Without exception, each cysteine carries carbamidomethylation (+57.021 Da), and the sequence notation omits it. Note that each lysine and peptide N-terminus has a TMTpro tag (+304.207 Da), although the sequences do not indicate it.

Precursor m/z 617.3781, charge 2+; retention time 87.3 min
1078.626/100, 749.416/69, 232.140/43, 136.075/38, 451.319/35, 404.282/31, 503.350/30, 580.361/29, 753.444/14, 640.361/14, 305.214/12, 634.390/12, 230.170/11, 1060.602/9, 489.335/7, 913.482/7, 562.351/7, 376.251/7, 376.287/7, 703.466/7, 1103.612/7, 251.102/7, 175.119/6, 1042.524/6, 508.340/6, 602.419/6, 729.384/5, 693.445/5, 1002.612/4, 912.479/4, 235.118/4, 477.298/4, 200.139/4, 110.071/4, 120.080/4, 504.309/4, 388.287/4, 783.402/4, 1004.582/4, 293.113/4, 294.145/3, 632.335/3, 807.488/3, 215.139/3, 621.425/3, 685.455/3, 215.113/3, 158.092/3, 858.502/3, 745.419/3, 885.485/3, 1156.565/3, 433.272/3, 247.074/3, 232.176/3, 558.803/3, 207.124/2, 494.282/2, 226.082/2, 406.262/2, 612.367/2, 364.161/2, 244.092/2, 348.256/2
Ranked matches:
1. ALLTLADGR | high, 99%
Elemental formula: C48[13C]7H97N13[15N]2O16
Calculated mass: 1232.7413 Da
Precursor mass error: +0.3 ppm
Matched intensity: 18%
Neutral mass: 1232.742 Da
Peak annotations:
158.092,y1-NH3
175.119,y1
215.113,y2-NH3
232.140,y2
305.214,intact tag
348.256,a1
376.251,b1
489.335,b2
602.419,b3
632.335,y6
685.455,b4-H2O
703.466,b4
745.419,y7
858.502,y8
1002.612,b7
Likely interfering peptide: VVMDYENLEK (3+, m/z 616.67): y1 451.319, b2 503.350, y2 580.361, b3 634.390, y3 693.445, b4 749.416, y4 807.488, b5 912.479

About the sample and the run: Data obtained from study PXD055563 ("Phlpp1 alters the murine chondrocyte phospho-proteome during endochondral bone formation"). The analysed material came from Mus musculus. Proteolysis was carried out with trypsin. Instrument: Orbitrap Fusion Lumos.